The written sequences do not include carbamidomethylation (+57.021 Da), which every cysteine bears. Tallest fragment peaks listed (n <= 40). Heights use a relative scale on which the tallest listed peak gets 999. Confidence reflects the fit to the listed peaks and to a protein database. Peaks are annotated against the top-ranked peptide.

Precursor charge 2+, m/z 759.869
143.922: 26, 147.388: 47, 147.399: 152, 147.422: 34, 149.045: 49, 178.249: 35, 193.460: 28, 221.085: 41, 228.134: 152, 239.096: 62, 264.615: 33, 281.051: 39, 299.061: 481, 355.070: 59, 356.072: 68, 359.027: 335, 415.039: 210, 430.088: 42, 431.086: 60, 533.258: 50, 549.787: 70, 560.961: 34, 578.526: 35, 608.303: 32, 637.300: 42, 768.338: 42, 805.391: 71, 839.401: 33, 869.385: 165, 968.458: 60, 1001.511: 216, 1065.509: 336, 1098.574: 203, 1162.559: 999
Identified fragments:
- y10, 1162.56
- y9, 1065.51
- y9-CH4SO, 1001.51
- y7, 869.39
- b2, 228.13
- y7-CH4SO, 805.39
- y8, 968.46
- y9^2+, 533.26
- y5, 637.30
- y6, 768.34
Sequence: LNEPPVTMSDM(ox)LR
Confidence: 0.98
Modifications: oxidation on M11
Molecular formula: C63H107N17O22S2
Precursor neutral mass: 1517.723 Da

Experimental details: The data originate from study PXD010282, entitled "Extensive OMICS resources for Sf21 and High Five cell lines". The study covers Spodoptera frugiperda and Trichoplusia ni. The sample: strain: High Five; material: cells; extract: tryptic peptides, high pH reversed-phase prefractionated; method: MaxQuant Andromeda peak list, HCD FTMS. Digested with trypsin. The peak lists were processed by MaxQuant, which moves fragments of known charge to their 1+ m/z.